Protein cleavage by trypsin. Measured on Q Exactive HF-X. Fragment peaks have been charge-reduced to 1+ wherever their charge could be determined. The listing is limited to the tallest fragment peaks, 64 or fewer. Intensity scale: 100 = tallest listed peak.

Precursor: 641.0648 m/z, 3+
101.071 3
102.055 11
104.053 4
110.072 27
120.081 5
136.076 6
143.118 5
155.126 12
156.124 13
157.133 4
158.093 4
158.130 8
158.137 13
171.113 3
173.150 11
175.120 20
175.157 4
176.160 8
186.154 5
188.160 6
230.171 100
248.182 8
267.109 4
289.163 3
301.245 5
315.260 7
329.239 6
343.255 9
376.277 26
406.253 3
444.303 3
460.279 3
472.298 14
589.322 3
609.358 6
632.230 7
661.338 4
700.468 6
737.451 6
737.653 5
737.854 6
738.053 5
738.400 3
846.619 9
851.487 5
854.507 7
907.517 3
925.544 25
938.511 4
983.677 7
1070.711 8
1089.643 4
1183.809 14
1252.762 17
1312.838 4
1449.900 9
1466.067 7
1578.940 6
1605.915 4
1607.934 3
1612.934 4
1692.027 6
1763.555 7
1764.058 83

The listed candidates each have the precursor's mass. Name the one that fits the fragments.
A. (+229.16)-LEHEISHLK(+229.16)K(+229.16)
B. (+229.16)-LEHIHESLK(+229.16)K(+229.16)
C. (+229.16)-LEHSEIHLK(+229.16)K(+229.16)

Final answer: A, (+229.16)-LEHEISHLK(+229.16)K(+229.16). b and y ions matched in the spectrum: 13 for A, 8 for B and 10 for C.

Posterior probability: 99%
Peaks accounted for:
- 376.277: y(1)
- 846.619: y(3)
- 983.677: y(4)
- 1070.711: y(5)
- 1312.838: y(7)
- 1449.900: y(8)
- 1578.940: y(9)
- 343.255: b(1)
- 472.298: b(2)
- 609.358: b(3)
- 738.400: b(4)
- 851.487: b(5)
- 938.511: b(6)
- 315.260: a(1)
- 444.303: a(2)
- 102.055: E immonium
- 110.072: H immonium
- 230.171: intact tag